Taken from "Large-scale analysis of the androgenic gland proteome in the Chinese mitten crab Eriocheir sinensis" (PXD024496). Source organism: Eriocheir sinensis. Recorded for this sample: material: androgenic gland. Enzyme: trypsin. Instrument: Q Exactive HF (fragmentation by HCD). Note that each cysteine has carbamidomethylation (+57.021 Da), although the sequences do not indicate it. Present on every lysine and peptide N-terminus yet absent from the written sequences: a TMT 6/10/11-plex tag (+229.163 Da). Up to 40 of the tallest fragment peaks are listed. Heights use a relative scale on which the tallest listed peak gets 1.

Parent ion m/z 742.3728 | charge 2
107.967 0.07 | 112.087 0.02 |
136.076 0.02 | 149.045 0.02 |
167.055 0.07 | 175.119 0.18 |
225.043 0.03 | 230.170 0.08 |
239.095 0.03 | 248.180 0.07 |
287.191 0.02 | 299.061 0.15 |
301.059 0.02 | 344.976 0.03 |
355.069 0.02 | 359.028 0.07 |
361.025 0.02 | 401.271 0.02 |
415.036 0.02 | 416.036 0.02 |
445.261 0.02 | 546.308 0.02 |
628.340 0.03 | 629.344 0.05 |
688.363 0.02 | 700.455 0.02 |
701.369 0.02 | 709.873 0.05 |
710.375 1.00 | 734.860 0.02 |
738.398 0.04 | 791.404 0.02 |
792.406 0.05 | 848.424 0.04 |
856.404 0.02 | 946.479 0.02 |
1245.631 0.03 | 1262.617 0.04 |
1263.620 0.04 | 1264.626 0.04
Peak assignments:
175.12 y1 +R
628.34 y6
791.40 y7 +Y
287.19 b1 +G
445.26 b3 +GT
546.31 b4 +T
856.40 b6 +M(ox)Y
629.34 b5-CH4SO
792.41 b6-CH4SO
946.48 b8-CH4SO
1245.63 b11-CH4SO
710.38 precursor-CH4SO^2+
112.09 immonium R-NH3
136.08 immonium Y
230.17 whole tag
Best match: GGTTM(ox)YPGIADR
Estimated confidence: very likely
Formula: C60[13C]4H103N16[15N]O21S; Intensity explained: 61%; Bond coverage: 6 of 11; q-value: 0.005; Termini: one end was not made by the enzyme